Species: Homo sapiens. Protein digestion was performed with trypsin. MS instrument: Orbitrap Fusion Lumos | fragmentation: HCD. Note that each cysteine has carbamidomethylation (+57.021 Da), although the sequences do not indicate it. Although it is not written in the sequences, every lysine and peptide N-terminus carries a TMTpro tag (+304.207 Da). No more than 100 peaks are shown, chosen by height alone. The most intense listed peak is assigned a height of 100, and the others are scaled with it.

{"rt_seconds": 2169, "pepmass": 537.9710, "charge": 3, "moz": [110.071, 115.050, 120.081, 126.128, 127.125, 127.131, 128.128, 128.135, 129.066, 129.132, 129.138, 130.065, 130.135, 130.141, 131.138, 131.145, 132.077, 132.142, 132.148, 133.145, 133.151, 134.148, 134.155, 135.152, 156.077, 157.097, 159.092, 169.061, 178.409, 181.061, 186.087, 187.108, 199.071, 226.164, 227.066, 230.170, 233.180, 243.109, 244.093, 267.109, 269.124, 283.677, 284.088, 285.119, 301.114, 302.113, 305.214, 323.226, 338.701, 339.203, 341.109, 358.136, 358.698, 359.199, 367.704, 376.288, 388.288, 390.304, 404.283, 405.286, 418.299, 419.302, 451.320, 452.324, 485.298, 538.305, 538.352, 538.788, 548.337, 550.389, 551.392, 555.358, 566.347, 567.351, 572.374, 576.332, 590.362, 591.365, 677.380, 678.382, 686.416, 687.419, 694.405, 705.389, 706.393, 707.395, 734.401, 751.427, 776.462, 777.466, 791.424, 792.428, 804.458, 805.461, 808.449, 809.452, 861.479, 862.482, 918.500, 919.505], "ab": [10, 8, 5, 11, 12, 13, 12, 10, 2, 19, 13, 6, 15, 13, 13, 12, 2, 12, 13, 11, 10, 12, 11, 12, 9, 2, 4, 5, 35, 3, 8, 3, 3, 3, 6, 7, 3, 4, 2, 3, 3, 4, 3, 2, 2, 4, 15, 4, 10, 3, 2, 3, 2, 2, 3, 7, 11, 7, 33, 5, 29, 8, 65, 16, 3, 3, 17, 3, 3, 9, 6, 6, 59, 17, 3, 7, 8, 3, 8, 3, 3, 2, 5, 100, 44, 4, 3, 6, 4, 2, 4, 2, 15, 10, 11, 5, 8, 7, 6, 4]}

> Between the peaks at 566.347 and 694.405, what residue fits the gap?
They sit 128.058 apart, and that matches glutamine (Q) (residue mass 128.059).

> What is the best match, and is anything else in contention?
  VWDVGGQDK (0.99)

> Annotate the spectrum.
451.320 y1, 226.164 y1^2+, 566.347 y2, 283.677 y2^2+, 694.405 y3, 751.427 y4, 808.449 y5, 404.283 b1, 590.362 b2, 705.389 b3, 804.458 b4, 861.479 b5, 918.500 b6, 548.337 y2-18, 677.380 y3-17, 338.701 y3-18^2+, 734.401 y4-17, 367.704 y4-17^2+, 791.424 y5-17, 376.288 a1, 776.462 a4, 115.050 internal GG, 157.097 internal VG, 186.087 internal GQ, 243.109 internal GGQ, 244.093 internal QD, 301.114 internal GQD, 302.113 internal WD, 358.136 internal GGQD, 159.092 immonium W, 305.214 tag ion, 126.128 reporter, 127.125 reporter, 127.131 reporter, 128.128 reporter, 128.135 reporter, 129.132 reporter, 129.138 reporter, 130.135 reporter, 130.141 reporter, 131.138 reporter, 131.145 reporter, 132.142 reporter, 132.148 reporter, 133.145 reporter, 133.151 reporter, 134.148 reporter, 134.155 reporter, 135.152 reporter, 339.203 y3-18^2+ iso1, 405.286 b1 iso1, 452.324 y1 iso1, 567.351 y2 iso1, 591.365 b2 iso1, 678.382 y3-17 iso1, 706.393 b3 iso1, 707.395 b3 iso2, 777.466 a4 iso1, 792.428 y5-17 iso1, 805.461 b4 iso1, 809.452 y5 iso1, 862.482 b5 iso1, 919.505 b6 iso1

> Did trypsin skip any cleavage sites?
There are none.